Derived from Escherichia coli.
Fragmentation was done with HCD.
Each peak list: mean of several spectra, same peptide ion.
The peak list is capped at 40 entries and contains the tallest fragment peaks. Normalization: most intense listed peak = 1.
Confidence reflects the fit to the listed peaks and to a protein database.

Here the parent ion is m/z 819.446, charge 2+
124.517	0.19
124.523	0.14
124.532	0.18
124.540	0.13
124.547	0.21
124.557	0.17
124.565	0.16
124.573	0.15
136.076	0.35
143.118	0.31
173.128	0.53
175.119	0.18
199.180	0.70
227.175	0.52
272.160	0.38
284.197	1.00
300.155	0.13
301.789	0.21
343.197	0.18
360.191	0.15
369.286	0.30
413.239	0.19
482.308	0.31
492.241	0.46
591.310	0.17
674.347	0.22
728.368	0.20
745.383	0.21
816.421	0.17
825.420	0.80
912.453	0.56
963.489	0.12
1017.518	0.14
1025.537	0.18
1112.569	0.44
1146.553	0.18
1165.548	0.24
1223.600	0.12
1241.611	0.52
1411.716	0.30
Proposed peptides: {"ILGIESLSPHVSGNSK": "99%"}
PTMs: none; Calculated mass: 1636.8784 Da; Source protein: Relaxosome protein TraM (traM, P10026); Protein positions: 84-99; Residues whose order the peaks leave open: S12-K16
Peak annotations:
199.180  a_2
227.175  b_2
284.197  b_3
300.155  GIE internal
413.239  LGIE internal
492.241  y_5
591.310  y_6
728.368  y_7
825.420  y_8
912.453  y_9
1025.537  y_10
1112.569  y_11
1223.600  y_12-18
1241.611  y_12
1411.716  y_14